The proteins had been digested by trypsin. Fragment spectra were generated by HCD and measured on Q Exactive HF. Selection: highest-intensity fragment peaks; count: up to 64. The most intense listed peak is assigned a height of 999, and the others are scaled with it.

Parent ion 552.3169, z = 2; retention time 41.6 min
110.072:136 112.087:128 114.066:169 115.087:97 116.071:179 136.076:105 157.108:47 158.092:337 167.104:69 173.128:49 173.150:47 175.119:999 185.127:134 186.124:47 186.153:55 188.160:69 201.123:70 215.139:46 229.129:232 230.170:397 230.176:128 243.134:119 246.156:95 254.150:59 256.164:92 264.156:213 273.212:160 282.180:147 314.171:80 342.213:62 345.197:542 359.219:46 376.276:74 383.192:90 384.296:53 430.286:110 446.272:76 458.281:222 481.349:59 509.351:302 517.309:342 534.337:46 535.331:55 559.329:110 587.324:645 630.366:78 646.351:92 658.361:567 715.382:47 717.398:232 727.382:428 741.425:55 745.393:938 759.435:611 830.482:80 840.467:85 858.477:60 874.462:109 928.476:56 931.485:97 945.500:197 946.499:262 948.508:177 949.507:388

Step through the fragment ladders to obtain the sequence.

The neutral mass is 1102.619 Da for the 2+ precursor at m/z 552.3169.

Beginning at water plus a proton (19.018), read the y ions from the C-terminus:
y1 175.119: +156.101 = R
y2 246.156: +71.037 = A
y4 446.272: +200.116 = a gap (could be L/I + S, or T + V, in either order)
y5 517.309: +71.037 = A
y6 646.351: +129.042 = E
y7 759.435: +113.084 = L/I
Remainder from the last y ion to MH+: 344.19 = D with the terminal +229.16

Stepping through the b ions from the N-terminus, beginning from a proton (1.007):
b1 345.197: +344.190 = D with the terminal +229.16
b2 458.281: +113.084 = L/I
b3 587.324: +129.043 = E
b4 658.361: +71.037 = A
b5 745.393: +87.032 = S
b6 858.477: +113.084 = L/I
What remains between the final b ion and the whole peptide (MH+, less water)? 227.14 = a gap (could be A + R, or L/I + N, or Q + V, in either order)

Peptide match (tmt)-DLEASIAR; calc. mass 1102.619 Da. Caveat: nothing in these steps tells L from I.

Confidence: 0.99
Peak labels: 175.119 y1, 246.156 y2, 446.272 y4, 517.309 y5, 646.351 y6, 759.435 y7, 345.197 b1, 458.281 b2, 587.324 b3, 658.361 b4, 745.393 b5, 858.477 b6, 157.108 y1-H2O, 158.092 y1-NH3, 229.129 y2-NH3, 342.213 y3-NH3, 741.425 y7-H2O, 727.382 b5-H2O, 840.467 b6-H2O, 430.286 a2, 559.329 a3, 630.366 a4, 717.398 a5, 830.482 a6, 173.128 int(SI-CO), 185.127 int(IA), 201.123 int(SI), 215.139 int(LE-CO), 243.134 int(LE), 314.171 int(LEA), 112.087 R-NH3 immonium, 230.170 cleaved tag